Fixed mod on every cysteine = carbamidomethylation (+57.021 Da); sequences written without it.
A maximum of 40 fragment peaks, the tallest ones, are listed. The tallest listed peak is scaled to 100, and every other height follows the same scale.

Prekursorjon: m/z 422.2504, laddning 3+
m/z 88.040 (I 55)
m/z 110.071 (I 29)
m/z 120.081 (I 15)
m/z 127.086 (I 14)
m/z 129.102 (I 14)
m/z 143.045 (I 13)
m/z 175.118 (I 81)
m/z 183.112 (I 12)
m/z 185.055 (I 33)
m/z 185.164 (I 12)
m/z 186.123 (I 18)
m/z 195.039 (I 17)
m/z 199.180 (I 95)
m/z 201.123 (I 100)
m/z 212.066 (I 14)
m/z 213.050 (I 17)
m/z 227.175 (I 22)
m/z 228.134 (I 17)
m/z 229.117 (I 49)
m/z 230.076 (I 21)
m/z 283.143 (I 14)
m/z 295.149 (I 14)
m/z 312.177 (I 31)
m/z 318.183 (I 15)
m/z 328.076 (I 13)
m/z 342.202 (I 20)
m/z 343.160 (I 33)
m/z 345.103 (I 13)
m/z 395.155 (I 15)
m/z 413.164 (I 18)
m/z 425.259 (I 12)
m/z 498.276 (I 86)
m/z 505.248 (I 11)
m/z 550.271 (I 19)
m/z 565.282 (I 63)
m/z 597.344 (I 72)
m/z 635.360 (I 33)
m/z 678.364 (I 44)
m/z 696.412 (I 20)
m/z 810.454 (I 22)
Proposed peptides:
1. LLDLNVVSVHR: very strong
PTMs: none | Calculated mass: 1263.7299 Da | Error: -0.4 ppm | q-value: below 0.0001 | Taxon: Phaeodactylum tricornutum | Stretches of unproven order: S8-V9
Identified fragments: 175.118 = y1, 312.177 = y2, 498.276 = y4, 597.344 = y5, 696.412 = y6, 810.454 = y7, 227.175 = b2, 342.202 = b3, 295.149 = y2-NH3, 199.180 = a2, 201.123 = LD-CO internal, 228.134 = LN internal, 229.117 = LD internal, 343.160 = DLN internal, 88.040 = D immonium, 110.071 = H immonium

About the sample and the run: Species sampled: Phaeodactylum tricornutum. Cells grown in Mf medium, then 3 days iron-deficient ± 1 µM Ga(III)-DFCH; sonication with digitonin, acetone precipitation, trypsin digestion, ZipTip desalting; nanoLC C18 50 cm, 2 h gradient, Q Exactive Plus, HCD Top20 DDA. Conditions of this sample: material: cells. enzyme=trypsin. Instrument of acquisition: Q Exactive Plus.